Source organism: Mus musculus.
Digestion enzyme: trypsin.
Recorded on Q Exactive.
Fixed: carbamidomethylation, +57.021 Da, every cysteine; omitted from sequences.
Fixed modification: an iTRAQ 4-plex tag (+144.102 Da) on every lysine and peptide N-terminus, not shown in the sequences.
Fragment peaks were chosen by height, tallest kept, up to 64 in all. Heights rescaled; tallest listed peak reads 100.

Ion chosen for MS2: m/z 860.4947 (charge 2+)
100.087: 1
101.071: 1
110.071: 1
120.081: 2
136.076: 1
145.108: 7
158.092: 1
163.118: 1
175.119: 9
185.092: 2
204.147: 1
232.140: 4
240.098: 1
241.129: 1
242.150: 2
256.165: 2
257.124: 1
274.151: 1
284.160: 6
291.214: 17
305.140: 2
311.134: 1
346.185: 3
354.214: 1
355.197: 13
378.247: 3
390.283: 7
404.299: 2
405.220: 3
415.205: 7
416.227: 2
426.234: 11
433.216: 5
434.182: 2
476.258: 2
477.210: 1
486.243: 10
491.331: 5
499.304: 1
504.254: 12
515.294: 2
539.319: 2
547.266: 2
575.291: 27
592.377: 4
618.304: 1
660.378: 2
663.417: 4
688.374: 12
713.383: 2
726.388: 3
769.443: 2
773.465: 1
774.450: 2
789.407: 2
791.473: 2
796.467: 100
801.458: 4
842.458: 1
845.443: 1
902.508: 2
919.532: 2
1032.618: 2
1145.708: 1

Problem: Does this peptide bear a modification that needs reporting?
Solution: Modifications to report: none.

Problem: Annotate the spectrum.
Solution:
mz,ion
101.071,immonium Q
145.108,whole tag
204.147,a1
232.140,b1
242.150,int IQ
256.165,int AAL
257.124,int QQ
291.214,y1
346.185,b2
390.283,y2
405.220,a3
415.205,b3-H2O
433.216,b3
476.258,a4
486.243,b4-H2O
491.331,y3
504.254,b4
575.291,b5
592.377,y4
660.378,a6
663.417,y5
688.374,b6
773.465,y6-H2O
774.450,y6-NH3
791.473,y6
801.458,b7
902.508,y7-NH3
919.532,y7
1032.618,y8
1145.708,y9

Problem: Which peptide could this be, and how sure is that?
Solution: {"SNSAALIQQATTVK": 0.99}

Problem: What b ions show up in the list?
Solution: b1, b2, b3, b4, b5, b6 and b7.

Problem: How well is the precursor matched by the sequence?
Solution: The error is -1.3 ppm relative to the theoretical m/z of 860.4958.

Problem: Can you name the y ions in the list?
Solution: y1, y2, y3, y4, y5, y6, y7, y8 and y9.